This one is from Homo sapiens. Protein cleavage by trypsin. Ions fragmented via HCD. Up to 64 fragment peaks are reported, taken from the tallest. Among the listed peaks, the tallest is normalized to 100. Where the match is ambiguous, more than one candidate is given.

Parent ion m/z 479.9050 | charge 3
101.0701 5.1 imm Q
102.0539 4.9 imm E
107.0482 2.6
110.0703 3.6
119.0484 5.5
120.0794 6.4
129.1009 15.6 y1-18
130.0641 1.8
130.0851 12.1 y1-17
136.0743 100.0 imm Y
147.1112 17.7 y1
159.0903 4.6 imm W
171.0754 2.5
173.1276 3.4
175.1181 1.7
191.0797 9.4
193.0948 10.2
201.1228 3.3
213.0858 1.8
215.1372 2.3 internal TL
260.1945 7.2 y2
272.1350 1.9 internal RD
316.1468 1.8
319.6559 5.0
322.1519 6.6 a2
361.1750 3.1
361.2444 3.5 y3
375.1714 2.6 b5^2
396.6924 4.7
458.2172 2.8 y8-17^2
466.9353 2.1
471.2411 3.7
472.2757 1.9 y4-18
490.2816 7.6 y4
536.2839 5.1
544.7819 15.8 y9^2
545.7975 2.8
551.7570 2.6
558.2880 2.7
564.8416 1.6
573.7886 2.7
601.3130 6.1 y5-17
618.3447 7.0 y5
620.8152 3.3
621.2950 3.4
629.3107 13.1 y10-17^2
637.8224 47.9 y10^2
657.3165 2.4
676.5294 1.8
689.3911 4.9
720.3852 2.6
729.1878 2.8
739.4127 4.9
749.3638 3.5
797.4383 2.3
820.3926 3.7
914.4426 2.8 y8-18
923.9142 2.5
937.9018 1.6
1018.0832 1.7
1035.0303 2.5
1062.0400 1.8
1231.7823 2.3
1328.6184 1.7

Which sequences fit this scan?
YWRDQAQETLK - 99%

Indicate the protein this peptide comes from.
Alkaline phosphatase, tissue-nonspecific isozyme (ALPL, P05186), residues 28 to 38.